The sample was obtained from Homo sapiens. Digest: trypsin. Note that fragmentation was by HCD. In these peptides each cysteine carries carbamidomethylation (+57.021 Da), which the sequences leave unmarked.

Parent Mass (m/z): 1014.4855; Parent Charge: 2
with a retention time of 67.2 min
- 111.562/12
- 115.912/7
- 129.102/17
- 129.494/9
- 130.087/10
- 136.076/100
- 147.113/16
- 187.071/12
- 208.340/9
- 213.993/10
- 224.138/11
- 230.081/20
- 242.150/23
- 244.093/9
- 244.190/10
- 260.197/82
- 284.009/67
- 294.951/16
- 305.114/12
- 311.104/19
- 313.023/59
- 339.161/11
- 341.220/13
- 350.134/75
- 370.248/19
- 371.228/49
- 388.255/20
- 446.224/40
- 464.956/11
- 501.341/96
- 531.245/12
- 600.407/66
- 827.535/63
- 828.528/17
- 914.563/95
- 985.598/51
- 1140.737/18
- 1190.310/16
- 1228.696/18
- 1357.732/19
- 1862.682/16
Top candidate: DAYM(+15.99)SSEDQASGGIVLQLK, 0.99
PTMs: oxidation on M4 | Calculated monoisotopic mass: 2026.9517 Da | Precursor mass error: +2.3 ppm | Intensity explained: 70% | Bonds covered: 12 of 18 | Source protein: Complement C1q and tumor necrosis factor-related protein 9A (C1QTNF9, P0C862) | Residues: 278-296 | Organism: Homo sapiens | Stretches of unproven order: D1-A2, M4-S6, D8-Q9, G12-I14
What each peak is:
y1-H2O	129.10
y1-NH3	130.09
Y immonium	136.08
y1	147.11
b2	187.07
int(LQ)	242.15
int(DQ)	244.09
y2	260.20
int(YM(+15.99))	311.10
int(VLQ)	341.22
b3	350.13
y3-H2O	370.25
y3-NH3	371.23
y3	388.26
y4	501.34
y5	600.41
y8	827.54
y9	914.56
y10	985.60
y12	1228.70
y13	1357.73